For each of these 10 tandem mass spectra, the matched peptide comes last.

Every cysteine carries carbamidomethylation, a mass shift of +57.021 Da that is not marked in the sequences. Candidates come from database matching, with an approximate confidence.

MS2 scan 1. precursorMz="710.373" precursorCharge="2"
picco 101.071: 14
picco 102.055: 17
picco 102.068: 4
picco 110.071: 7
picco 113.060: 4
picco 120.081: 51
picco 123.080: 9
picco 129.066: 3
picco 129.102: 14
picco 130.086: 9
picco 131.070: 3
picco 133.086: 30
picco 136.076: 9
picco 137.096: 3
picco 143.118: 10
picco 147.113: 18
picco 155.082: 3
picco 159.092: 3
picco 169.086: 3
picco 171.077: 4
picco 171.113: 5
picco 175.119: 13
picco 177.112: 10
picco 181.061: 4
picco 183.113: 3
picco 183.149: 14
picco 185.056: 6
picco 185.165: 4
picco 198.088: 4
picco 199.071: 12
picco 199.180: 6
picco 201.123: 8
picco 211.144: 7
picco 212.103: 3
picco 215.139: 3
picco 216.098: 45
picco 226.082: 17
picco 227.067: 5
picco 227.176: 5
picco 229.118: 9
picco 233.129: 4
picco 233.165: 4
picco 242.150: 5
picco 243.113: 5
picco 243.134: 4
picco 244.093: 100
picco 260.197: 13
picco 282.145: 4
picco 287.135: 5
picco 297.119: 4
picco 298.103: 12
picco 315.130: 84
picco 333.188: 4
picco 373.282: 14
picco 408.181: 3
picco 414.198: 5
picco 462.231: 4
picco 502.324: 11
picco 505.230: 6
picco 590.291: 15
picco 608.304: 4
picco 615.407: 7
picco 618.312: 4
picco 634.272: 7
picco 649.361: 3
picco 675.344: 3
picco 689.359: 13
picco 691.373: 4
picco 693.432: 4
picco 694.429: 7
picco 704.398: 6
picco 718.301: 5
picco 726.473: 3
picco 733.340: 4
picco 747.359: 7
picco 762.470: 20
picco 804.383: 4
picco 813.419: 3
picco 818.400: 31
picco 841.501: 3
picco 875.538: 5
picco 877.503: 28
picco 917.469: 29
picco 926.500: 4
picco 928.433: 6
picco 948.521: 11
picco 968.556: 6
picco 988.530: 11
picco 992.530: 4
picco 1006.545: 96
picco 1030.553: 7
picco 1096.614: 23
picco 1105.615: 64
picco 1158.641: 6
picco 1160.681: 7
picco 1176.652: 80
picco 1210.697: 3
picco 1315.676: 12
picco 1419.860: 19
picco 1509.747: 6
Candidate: NEAVEDFLELLK, probability 99%
Explained peaks: 147.113 -> y_1, 260.197 -> y_2, 373.282 -> y_3, 502.324 -> y_4, 615.407 -> y_5, 762.470 -> y_6, 877.503 -> y_7, 1006.545 -> y_8, 1105.615 -> y_9, 1176.652 -> y_10, 244.093 -> b_2, 315.130 -> b_3, 414.198 -> b_4, 129.102 -> y_1-H2O, 130.086 -> y_1-NH3, 988.530 -> y_8-H2O, 1158.641 -> y_10-H2O, 226.082 -> b_2-H2O, 227.067 -> b_2-NH3, 297.119 -> b_3-H2O, 298.103 -> b_3-NH3, 216.098 -> a_2, 287.135 -> a_3, 143.118 -> int AV-CO, 171.113 -> int AV, 199.180 -> int LL-CO, 201.123 -> int VE-CO, 215.139 -> int LE-CO, 227.176 -> int LL, 229.118 -> int VE, 243.134 -> int LE, 505.230 -> int EDFL, 102.055 -> immonium E, 120.081 -> immonium F

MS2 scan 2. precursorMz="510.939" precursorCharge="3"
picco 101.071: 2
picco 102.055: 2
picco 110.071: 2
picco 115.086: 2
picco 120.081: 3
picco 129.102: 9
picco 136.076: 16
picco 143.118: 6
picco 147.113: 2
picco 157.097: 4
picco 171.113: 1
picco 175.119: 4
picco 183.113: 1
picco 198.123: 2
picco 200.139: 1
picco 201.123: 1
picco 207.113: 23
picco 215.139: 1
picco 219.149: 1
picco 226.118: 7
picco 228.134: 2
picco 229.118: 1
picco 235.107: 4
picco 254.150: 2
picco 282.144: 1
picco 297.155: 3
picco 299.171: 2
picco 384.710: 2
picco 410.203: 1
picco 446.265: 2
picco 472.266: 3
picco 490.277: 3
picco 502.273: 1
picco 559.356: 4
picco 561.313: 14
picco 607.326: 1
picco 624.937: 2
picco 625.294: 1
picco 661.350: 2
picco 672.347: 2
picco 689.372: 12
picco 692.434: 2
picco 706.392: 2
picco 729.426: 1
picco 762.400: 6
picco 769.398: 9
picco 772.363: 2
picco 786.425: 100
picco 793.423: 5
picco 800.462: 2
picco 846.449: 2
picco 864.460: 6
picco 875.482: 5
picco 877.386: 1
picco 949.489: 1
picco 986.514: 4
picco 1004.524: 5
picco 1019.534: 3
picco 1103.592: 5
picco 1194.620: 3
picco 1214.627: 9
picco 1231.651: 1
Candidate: EGLQVELTEEQKK, probability 99%
Explained peaks: 147.113 -> y_1, 661.350 -> y_5, 762.400 -> y_6, 875.482 -> y_7, 1004.524 -> y_8, 1103.592 -> y_9, 1231.651 -> y_10, 129.102 -> y_1-H2O, 986.514 -> y_8-H2O, 1214.627 -> y_10-NH3, 607.326 -> y_10-H2O 2+, 282.144 -> b_3-H2O, 410.203 -> b_4-H2O, 102.055 -> a_1, 101.071 -> immonium Q

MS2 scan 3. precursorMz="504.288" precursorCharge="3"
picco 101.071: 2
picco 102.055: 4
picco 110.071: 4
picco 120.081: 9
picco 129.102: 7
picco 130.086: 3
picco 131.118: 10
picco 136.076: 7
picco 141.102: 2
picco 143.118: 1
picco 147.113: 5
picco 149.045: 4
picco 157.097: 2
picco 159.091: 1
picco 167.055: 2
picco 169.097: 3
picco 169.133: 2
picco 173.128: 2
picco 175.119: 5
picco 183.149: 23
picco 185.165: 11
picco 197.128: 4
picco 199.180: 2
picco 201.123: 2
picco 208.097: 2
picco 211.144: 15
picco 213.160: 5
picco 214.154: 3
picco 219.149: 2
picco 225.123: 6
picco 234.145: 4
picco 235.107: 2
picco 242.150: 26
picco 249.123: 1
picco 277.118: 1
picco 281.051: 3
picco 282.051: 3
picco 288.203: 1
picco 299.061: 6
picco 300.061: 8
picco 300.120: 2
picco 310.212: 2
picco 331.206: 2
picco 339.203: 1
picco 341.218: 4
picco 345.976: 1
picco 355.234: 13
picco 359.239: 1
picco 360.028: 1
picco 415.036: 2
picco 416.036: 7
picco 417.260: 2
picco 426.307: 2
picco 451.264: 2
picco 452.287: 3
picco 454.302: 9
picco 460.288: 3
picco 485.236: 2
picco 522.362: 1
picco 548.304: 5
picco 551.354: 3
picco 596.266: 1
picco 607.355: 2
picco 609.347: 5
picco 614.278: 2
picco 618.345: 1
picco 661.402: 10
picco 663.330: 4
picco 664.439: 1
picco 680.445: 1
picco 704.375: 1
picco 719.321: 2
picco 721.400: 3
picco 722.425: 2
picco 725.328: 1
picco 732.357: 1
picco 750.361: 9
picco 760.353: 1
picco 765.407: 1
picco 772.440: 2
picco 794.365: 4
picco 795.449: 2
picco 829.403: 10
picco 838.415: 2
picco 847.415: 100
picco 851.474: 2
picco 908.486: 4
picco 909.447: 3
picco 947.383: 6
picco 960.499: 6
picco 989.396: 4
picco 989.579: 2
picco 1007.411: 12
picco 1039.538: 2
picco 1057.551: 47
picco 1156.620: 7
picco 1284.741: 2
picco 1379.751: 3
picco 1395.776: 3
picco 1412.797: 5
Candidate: IQLVPLPSDGKESK, probability 99%
Explained peaks: 147.113 -> y_1, 234.145 -> y_2, 548.304 -> y_5, 663.330 -> y_6, 750.361 -> y_7, 847.415 -> y_8, 960.499 -> y_9, 1057.551 -> y_10, 1156.620 -> y_11, 242.150 -> b_2, 355.234 -> b_3, 454.302 -> b_4, 551.354 -> b_5, 664.439 -> b_6, 129.102 -> y_1-H2O, 130.086 -> y_1-NH3, 732.357 -> y_7-H2O, 829.403 -> y_8-H2O, 1039.538 -> y_10-H2O, 1379.751 -> y_13-H2O, 225.123 -> b_2-NH3, 214.154 -> a_2, 426.307 -> a_4, 169.133 -> int VP-CO, 183.149 -> int PL-CO, 185.165 -> int LV-CO, 197.128 -> int VP, 211.144 -> int PL, 213.160 -> int LV, 300.120 -> int PSD, 310.212 -> int LVP, 341.218 -> int QLV, 485.236 -> int PSDGK, 614.278 -> int PSDGKE, 101.071 -> immonium Q, 102.055 -> immonium E

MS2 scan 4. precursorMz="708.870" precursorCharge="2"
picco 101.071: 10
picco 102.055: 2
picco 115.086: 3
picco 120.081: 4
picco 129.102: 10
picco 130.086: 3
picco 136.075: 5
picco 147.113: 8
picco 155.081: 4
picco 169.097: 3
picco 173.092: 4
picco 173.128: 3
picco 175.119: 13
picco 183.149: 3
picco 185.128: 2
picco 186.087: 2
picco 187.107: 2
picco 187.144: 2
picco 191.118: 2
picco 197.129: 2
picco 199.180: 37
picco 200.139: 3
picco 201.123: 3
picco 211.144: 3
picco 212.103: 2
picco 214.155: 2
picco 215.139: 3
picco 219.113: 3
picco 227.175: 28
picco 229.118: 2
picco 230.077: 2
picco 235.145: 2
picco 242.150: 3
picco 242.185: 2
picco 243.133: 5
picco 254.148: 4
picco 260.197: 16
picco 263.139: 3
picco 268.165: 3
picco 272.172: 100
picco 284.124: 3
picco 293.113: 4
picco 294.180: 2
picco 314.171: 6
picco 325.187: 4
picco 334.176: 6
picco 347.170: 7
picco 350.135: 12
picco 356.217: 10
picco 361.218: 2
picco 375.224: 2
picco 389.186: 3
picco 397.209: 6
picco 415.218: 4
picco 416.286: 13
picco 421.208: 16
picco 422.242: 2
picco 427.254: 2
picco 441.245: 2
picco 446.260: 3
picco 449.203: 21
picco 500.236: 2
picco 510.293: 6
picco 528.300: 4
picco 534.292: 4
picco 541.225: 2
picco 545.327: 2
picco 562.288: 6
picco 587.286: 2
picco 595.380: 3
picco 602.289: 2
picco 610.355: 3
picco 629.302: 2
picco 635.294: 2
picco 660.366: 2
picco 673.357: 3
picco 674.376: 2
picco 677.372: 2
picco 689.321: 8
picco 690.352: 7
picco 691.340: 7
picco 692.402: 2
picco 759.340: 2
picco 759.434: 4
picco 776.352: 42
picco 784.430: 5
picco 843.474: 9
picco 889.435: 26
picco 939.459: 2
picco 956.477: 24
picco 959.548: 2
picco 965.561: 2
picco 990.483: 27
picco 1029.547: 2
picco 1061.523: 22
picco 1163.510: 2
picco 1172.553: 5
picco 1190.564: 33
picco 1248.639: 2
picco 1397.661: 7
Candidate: ILEATLSSNTDPR, probability 99%
Explained peaks: 175.119 -> y_1, 272.172 -> y_2, 602.289 -> y_5, 689.321 -> y_6, 776.352 -> y_7, 889.435 -> y_8, 990.483 -> y_9, 1061.523 -> y_10, 1190.564 -> y_11, 227.175 -> b_2, 356.217 -> b_3, 427.254 -> b_4, 528.300 -> b_5, 1172.553 -> y_11-H2O, 510.293 -> b_5-H2O, 199.180 -> a_2, 155.081 -> int AT-H2O, 173.092 -> int AT, 173.128 -> int LS-CO, 187.144 -> int TL-CO, 197.129 -> int TL-H2O, 201.123 -> int LS, 215.139 -> int TL, 243.133 -> int LE, 314.171 -> int LEA, 415.218 -> int LEAT, 102.055 -> immonium E

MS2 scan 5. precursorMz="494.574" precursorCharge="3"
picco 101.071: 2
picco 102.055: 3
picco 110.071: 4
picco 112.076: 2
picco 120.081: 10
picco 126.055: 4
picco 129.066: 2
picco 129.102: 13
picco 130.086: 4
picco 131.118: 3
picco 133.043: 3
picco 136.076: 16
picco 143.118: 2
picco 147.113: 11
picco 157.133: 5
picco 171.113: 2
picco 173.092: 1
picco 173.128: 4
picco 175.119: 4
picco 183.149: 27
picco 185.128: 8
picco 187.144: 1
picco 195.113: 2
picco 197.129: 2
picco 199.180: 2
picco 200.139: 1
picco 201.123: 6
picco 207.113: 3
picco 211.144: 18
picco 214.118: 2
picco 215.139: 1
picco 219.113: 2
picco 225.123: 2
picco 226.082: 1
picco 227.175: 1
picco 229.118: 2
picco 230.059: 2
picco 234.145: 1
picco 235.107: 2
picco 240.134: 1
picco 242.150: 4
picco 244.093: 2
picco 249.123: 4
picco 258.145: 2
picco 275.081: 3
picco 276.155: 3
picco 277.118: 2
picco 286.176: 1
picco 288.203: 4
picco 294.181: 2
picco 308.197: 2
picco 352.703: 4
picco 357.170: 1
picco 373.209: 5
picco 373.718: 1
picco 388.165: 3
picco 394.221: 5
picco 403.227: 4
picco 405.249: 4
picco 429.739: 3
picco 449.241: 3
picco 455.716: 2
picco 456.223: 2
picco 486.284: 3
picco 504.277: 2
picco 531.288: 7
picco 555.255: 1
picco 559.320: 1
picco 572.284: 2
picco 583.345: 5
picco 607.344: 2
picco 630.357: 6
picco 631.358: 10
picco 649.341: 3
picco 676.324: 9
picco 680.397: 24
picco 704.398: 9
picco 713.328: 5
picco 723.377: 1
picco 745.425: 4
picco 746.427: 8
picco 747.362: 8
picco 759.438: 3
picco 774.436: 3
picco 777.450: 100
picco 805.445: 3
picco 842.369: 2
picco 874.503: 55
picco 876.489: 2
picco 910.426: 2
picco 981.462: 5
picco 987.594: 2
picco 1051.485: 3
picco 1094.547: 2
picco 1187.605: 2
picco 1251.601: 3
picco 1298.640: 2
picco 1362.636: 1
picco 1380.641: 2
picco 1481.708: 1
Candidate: CNLLAYAGDDKNK, probability 90%
Explained peaks: 147.113 -> y_1, 504.277 -> y_4, 676.324 -> y_6, 747.362 -> y_7, 910.426 -> y_8, 455.716 -> y_8 2+, 981.462 -> y_9, 1094.547 -> y_10, 275.081 -> b_2, 388.165 -> b_3, 572.284 -> b_5, 129.102 -> y_1-H2O, 130.086 -> y_1-NH3, 555.255 -> b_5-NH3, 133.043 -> a_1, 1481.708 -> precursor, 136.076 -> immonium Y

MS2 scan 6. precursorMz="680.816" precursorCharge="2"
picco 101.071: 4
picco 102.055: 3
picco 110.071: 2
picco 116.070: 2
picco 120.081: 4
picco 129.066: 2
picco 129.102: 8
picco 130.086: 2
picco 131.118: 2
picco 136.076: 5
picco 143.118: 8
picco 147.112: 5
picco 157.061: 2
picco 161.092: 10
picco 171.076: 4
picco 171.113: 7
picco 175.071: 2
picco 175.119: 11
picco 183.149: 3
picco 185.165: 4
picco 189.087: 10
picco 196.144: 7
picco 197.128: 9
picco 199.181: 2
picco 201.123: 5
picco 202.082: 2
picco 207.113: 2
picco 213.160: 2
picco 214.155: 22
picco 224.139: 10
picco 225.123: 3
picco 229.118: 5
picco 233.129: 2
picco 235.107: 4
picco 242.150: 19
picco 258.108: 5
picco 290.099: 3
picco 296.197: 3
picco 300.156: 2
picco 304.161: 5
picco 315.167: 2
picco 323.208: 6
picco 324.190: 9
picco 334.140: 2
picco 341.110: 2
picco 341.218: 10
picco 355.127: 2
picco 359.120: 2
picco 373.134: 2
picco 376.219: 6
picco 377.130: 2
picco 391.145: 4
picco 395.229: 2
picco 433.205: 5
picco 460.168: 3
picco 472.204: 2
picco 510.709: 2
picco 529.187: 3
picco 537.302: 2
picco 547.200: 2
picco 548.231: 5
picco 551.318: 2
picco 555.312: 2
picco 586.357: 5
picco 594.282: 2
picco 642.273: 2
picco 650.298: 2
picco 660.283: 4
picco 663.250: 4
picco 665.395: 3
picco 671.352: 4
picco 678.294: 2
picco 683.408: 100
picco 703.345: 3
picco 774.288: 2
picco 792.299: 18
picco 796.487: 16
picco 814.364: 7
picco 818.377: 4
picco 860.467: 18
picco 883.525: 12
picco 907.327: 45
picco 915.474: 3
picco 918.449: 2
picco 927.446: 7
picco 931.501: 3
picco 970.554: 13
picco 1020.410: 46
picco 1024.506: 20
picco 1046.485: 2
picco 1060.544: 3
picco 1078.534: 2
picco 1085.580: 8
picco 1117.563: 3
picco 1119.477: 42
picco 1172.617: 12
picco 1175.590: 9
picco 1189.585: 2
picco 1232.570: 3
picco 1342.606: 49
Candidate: QLVLDEDDEER, probability 99%
Explained peaks: 175.119 -> y_1, 304.161 -> y_2, 433.205 -> y_3, 548.231 -> y_4, 792.299 -> y_6, 907.327 -> y_7, 1020.410 -> y_8, 510.709 -> y_8 2+, 1119.477 -> y_9, 1232.570 -> y_10, 242.150 -> b_2, 341.218 -> b_3, 774.288 -> y_6-H2O, 224.139 -> b_2-H2O, 225.123 -> b_2-NH3, 323.208 -> b_3-H2O, 324.190 -> b_3-NH3, 551.318 -> b_5-H2O, 101.071 -> a_1, 214.155 -> a_2, 102.055 -> immonium E

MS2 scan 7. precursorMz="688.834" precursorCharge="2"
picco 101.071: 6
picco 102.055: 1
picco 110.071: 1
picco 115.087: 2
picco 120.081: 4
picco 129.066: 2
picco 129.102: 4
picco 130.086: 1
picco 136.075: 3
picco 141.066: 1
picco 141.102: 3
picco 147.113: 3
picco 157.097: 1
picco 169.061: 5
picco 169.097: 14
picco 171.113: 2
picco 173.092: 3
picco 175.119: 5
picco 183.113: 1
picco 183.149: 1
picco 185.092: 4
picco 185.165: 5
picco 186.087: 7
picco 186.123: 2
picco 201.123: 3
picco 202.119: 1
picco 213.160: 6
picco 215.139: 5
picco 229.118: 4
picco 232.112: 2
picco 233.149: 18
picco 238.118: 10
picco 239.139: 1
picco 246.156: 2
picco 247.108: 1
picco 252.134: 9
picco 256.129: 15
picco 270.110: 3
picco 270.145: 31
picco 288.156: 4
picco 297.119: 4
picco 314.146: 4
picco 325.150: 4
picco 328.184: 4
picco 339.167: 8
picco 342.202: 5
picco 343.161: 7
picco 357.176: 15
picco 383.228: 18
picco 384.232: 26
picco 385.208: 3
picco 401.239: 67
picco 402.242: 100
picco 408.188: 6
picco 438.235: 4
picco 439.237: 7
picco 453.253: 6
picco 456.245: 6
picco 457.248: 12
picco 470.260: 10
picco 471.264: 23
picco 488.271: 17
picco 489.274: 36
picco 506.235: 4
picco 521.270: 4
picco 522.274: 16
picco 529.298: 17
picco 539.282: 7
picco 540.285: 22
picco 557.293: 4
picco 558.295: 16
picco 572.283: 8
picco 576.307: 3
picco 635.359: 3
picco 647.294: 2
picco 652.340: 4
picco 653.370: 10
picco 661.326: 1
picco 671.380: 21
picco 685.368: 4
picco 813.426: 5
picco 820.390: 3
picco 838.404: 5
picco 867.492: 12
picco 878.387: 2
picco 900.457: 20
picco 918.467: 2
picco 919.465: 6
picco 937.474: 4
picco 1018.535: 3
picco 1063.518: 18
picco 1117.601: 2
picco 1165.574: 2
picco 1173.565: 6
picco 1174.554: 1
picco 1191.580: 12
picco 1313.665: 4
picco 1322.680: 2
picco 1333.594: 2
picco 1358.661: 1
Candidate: GQQYSQIYYAR, probability 90%
Explained peaks: 175.119 -> y_1, 246.156 -> y_2, 572.283 -> y_4, 685.368 -> y_5, 813.426 -> y_6, 900.457 -> y_7, 1063.518 -> y_8, 1191.580 -> y_9, 186.087 -> b_2, 314.146 -> b_3, 1173.565 -> y_9-H2O, 1174.554 -> y_9-NH3, 169.061 -> b_2-NH3, 297.119 -> b_3-NH3, 101.071 -> immonium Q, 136.075 -> immonium Y

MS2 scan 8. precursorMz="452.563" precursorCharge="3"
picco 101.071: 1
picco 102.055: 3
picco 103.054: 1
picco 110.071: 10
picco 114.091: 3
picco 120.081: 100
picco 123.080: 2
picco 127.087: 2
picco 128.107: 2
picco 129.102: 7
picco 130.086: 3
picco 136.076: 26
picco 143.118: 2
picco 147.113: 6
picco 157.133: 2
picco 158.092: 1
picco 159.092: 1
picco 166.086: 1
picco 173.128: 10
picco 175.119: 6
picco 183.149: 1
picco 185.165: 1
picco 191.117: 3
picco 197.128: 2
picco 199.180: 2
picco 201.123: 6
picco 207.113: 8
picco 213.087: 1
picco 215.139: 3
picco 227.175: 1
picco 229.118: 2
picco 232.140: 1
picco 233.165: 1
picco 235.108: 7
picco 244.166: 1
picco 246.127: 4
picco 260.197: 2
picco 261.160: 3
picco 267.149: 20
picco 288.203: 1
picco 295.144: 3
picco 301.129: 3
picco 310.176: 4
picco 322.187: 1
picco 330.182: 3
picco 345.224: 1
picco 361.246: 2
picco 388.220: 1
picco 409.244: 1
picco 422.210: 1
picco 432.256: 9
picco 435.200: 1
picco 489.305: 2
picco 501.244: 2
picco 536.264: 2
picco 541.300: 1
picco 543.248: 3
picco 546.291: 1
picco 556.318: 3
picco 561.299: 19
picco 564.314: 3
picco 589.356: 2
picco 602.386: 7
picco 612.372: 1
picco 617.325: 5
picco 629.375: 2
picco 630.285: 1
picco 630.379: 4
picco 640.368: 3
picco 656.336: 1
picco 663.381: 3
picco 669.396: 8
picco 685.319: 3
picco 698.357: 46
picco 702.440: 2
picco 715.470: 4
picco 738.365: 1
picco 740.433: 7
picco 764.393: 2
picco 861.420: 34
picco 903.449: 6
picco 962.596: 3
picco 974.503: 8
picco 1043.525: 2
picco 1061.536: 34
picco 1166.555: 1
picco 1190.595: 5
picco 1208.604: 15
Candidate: FFSLYHESLGR, probability 99%
Explained peaks: 175.119 -> y_1, 232.140 -> y_2, 345.224 -> y_3, 432.256 -> y_4, 561.299 -> y_5, 698.357 -> y_6, 861.420 -> y_7, 974.503 -> y_8, 1061.536 -> y_9, 1208.604 -> y_10, 295.144 -> b_2, 158.092 -> y_1-NH3, 422.210 -> y_7-H2O 2+, 1043.525 -> y_9-H2O, 1190.595 -> y_10-H2O, 267.149 -> a_2, 173.128 -> int SL-CO, 201.123 -> int SL, 207.113 -> int FS-CO, 235.108 -> int FS, 301.129 -> int YH, 501.244 -> int SLYH, 102.055 -> immonium E, 110.071 -> immonium H, 120.081 -> immonium F, 136.076 -> immonium Y

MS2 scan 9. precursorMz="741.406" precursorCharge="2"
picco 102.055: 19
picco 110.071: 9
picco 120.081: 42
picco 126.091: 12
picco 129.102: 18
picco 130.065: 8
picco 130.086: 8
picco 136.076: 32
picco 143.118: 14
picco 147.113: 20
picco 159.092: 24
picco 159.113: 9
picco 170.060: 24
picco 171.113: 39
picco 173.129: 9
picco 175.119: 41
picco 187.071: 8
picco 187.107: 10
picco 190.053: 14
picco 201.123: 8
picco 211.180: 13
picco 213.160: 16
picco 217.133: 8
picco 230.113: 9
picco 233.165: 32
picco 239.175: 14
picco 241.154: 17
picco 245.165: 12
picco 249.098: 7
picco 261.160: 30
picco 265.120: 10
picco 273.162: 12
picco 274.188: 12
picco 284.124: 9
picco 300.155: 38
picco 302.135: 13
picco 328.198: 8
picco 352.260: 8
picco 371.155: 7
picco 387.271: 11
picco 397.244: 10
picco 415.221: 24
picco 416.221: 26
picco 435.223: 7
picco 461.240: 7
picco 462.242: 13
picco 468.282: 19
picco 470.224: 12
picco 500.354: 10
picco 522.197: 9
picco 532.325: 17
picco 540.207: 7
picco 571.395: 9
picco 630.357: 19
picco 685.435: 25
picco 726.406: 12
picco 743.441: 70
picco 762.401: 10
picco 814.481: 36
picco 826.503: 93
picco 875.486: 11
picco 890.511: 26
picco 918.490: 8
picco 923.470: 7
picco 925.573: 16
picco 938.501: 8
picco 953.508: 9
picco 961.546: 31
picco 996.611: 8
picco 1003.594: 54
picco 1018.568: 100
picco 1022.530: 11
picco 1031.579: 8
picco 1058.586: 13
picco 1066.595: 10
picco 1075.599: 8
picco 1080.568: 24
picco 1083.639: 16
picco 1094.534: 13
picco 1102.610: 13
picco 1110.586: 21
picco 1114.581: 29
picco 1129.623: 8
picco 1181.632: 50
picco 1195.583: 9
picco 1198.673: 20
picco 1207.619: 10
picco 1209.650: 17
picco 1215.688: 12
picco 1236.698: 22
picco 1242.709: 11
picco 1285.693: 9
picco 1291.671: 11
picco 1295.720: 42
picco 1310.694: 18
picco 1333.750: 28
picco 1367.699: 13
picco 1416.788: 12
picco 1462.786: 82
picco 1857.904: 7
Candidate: WPDSAVPAVVALEK, probability 99%
Explained peaks: 147.113 -> y_1, 826.503 -> y_8, 925.573 -> y_9, 996.611 -> y_10, 1083.639 -> y_11, 1198.673 -> y_12, 1295.720 -> y_13, 923.470 -> b_9, 1022.530 -> b_10, 129.102 -> y_1-H2O, 130.086 -> y_1-NH3, 1181.632 -> y_12-NH3, 102.055 -> immonium E, 159.092 -> immonium W

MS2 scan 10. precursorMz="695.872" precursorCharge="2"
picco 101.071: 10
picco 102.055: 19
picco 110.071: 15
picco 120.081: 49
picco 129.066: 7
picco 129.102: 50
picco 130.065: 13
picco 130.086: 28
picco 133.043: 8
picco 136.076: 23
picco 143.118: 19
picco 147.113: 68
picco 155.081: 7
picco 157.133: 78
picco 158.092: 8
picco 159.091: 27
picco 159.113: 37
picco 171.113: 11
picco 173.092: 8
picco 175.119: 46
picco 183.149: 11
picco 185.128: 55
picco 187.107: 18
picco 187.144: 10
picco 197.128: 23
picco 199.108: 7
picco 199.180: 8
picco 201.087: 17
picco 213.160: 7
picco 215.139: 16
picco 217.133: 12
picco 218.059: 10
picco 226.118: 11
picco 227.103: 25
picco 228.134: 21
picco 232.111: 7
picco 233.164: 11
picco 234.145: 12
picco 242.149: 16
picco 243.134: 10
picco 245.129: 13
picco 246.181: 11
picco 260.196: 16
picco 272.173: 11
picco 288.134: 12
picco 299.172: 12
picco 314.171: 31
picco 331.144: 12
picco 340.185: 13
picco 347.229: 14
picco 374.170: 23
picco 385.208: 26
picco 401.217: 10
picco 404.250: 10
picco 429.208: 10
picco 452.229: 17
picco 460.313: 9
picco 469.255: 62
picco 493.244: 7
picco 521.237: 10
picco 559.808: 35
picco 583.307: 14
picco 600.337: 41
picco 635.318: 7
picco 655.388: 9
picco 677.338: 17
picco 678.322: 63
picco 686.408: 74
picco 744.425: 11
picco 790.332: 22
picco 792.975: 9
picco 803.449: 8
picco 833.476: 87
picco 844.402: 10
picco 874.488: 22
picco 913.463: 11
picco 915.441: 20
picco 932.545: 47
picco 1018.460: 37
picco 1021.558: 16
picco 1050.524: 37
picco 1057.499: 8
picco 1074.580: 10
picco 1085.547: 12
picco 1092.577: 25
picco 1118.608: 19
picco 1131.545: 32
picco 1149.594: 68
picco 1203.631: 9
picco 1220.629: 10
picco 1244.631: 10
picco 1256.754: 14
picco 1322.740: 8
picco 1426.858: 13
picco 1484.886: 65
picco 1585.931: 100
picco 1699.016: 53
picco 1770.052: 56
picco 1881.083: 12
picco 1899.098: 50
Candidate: GLGLHDYFDIIK, probability 99%
Explained peaks: 147.113 -> y_1, 260.196 -> y_2, 913.463 -> y_7, 1050.524 -> y_8, 1220.629 -> y_10, 171.113 -> b_2, 228.134 -> b_3, 1018.460 -> b_9, 1131.545 -> b_10, 1244.631 -> b_11, 129.102 -> y_1-H2O, 130.086 -> y_1-NH3, 143.118 -> a_2, 110.071 -> immonium H, 120.081 -> immonium F, 136.076 -> immonium Y

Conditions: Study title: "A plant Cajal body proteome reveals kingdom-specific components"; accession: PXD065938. Material from Nicotiana benthamiana was analysed. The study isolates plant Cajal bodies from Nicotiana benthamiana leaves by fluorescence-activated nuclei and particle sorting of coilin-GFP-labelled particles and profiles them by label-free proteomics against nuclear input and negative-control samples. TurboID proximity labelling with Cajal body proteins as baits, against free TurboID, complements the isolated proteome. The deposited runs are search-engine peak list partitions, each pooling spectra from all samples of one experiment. Enzymatic digestion was performed using trypsin. Fragments with a clear isotope pattern were recalculated as singly charged ions.